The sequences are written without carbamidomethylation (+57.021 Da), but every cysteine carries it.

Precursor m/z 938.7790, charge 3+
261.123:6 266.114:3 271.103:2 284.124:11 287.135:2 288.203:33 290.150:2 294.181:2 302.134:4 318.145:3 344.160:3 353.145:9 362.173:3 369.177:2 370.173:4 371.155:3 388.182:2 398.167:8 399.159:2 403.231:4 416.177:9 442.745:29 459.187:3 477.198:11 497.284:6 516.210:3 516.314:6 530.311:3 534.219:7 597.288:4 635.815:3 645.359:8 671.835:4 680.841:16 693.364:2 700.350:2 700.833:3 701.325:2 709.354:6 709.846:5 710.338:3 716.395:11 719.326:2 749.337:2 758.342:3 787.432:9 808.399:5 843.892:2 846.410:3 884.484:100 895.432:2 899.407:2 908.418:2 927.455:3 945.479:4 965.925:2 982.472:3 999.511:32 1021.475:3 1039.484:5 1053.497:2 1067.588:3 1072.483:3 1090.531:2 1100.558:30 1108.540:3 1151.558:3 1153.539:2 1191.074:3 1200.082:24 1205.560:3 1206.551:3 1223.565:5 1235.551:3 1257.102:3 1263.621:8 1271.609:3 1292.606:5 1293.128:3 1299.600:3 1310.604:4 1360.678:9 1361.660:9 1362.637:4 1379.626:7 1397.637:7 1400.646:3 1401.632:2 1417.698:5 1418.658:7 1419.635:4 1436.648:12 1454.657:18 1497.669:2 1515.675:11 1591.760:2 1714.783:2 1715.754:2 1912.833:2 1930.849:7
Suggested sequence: ETANPPVHVYDSSGPYTDPAAELDLR
Chance of being right: 99%
Could also be: -
Explained intensity: 77%
Bond coverage: 21 of 25
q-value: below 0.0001
From protein: Phosphomethylpyrimidine synthase (thiC, Q1D4L3)
Position in protein: 61-86
Taxon: Myxococcus xanthus
Order not fixed by the main ion series: E1-A3, P6-V7, L25-R26
Assignments: 261.12 is int PY | 284.12 is b3-H2O | 287.14 is int TAN | 288.20 is y2 | 294.18 is int PPV | 302.13 is b3 | 318.15 is int GPY | 344.16 is int PYT-H2O | 362.17 is int PYT | 369.18 is int PAAE | 388.18 is a4 | 398.17 is b4-H2O | 403.23 is y3 | 416.18 is b4 | 442.75 is y8^2 | 477.20 is int PYTD | 516.31 is y4 | 530.31 is int PPVHV | 597.29 is int PAAELD | 645.36 is y5 | 671.84 is y12-H2O^2 | 680.84 is y12^2 | 700.35 is y13-H2O^2 | 700.83 is y13-NH3^2 | 709.35 is b7 | 716.40 is y6 | 787.43 is y7 | 846.41 is b8 | 884.48 is y8 | 899.41 is b17-H2O^2 | 908.42 is b17^2 | 945.48 is b9 | 965.93 is b18^2 | 999.51 is y9 | 1053.50 is y19^2 | 1090.53 is b10-H2O | 1100.56 is y10 | 1108.54 is b10 | 1151.56 is y21^2 | 1191.07 is y22-H2O^2 | 1200.08 is y22^2 | 1205.56 is b11-H2O | 1206.55 is b23^2 | 1223.57 is b11 | 1257.10 is y23^2 | 1263.62 is y11 | 1310.60 is b12 | 1360.68 is y12 | 1379.63 is b13-H2O | 1397.64 is b13 | 1417.70 is y13 | 1436.65 is b14-H2O | 1454.66 is b14 | 1591.76 is y15 | 1714.78 is b16 | 1912.83 is b18-H2O | 1930.85 is b18

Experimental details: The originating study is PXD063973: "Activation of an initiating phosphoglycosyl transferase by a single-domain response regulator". Material from Myxococcus xanthus DK 1622 was analysed. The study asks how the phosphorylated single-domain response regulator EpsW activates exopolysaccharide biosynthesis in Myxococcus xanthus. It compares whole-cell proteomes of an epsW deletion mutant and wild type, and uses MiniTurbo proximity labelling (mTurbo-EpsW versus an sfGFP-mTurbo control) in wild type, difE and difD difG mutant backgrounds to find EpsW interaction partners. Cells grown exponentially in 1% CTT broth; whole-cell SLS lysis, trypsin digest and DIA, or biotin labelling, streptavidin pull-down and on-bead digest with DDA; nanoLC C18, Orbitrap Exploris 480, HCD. Recorded for this sample: strain: DK1622 background; material: cells. Proteins were subjected to digestion with trypsin. Spectra were recorded on Orbitrap Exploris 480 using HCD fragmentation.